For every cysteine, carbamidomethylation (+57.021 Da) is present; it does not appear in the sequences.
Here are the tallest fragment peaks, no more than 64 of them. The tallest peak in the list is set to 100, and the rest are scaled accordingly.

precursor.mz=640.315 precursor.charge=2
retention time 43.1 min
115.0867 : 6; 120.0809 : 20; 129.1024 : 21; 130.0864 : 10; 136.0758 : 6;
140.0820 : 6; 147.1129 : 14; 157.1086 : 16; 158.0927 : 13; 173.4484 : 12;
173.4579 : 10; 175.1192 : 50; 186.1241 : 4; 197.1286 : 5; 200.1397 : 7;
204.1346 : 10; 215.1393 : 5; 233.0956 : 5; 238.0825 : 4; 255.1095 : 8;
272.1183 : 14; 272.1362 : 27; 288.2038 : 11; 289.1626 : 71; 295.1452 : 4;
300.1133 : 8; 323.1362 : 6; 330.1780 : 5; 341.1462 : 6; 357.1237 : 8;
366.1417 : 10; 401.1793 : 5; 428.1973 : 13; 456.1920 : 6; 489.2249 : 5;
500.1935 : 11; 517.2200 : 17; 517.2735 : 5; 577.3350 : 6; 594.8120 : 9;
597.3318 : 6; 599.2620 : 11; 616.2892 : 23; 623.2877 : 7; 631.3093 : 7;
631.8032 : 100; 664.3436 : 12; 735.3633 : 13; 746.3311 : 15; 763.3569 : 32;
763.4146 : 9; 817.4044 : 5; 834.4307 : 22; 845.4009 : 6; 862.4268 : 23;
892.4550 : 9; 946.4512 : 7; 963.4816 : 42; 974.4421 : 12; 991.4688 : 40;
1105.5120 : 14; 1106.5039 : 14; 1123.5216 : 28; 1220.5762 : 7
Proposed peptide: RCAEVFVENR
ID confidence: 0.99
Other contenders: none
Mods: only the fixed ones; Formula: C53H86N18O17S; Matched intensity: 68%; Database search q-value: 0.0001; Organism: Fusobacterium nucleatum
Peaks accounted for: 120.0809 immonium F, 157.1086 y1-H2O, 158.0927 y1-NH3, 175.1192 y1, 272.1362 y2-NH3, 289.1626 y2, 300.1133 b2-NH3, 401.1793 y3-NH3, 489.2249 a4, 500.1935 b4-NH3, 517.2200 b4, 517.2735 y4, 599.2620 b5-NH3, 616.2892 b5, 631.3093 prec-H2O++, 631.8032 prec-NH3++, 664.3436 y5, 735.3633 a6, 746.3311 b6-NH3, 763.3569 b6, 763.4146 y6, 834.4307 a7, 845.4009 b7-NH3, 862.4268 b7, 892.4550 y7, 974.4421 b8-NH3, 991.4688 b8, 1105.5120 b9, 1106.5039 y9-NH3, 1123.5216 y9

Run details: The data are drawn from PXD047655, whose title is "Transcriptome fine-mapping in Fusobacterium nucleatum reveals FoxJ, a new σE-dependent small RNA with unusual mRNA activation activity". Species sampled: Fusobacterium nucleatum subsp. nucleatum ATCC 23726. Gel band excision with in-gel trypsin digestion, or reduction/alkylation, acetone precipitation, Lys-C/trypsin digestion of total protein; nanoLC-MS/MS on Orbitrap Fusion ETD with EASY-nLC 1000; MaxQuant label-free quantification. Sample conditions: strain: ATCC 23726; material: cells; genome: NZ_CP028109.1. Digestion: trypsin. Instrument used: Orbitrap Fusion. Fragmentation used: HCD.